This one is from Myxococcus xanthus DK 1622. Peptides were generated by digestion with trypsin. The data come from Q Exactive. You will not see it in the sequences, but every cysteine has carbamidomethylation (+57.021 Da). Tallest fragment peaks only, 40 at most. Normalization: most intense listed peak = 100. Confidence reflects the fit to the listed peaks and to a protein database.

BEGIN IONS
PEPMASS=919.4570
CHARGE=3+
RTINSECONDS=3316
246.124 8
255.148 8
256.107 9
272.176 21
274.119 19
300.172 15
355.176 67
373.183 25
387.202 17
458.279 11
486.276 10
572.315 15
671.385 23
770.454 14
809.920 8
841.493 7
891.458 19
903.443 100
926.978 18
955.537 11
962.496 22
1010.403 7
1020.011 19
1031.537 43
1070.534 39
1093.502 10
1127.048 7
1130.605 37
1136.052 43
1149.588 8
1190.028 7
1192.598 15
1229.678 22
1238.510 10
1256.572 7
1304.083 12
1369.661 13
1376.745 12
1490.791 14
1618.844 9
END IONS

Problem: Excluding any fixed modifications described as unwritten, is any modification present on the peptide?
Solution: No, nothing to report.

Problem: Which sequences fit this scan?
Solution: VSWLMTDAAYQNFVVKPNAQNFGR (confident)

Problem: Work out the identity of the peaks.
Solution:
* 903.443 = y8
* 1031.537 = y9
* 1130.605 = y10
* 1229.678 = y11
* 1376.745 = y12
* 1490.791 = y13
* 1618.844 = y14
* 809.920 = y14^2
* 891.458 = y15^2
* 926.978 = y16^2
* 962.496 = y17^2
* 1020.011 = y18^2
* 1070.534 = y19^2
* 1136.052 = y20^2
* 1192.598 = y21^2
* 373.183 = b3
* 486.276 = b4
* 1127.048 = y20-18^2
* 355.176 = b3-18
* 458.279 = a4
* 246.124 = SW-28 internal
* 256.107 = SW-18 internal
* 272.176 = WL-28 internal
* 274.119 = SW internal
* 300.172 = WL internal
* 387.202 = SWL internal

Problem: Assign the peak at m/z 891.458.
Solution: m/z: 891.458 | Ion: y15^2 | Description: the last 15 residues (YQNFVVKPNAQNFGR), charge 2+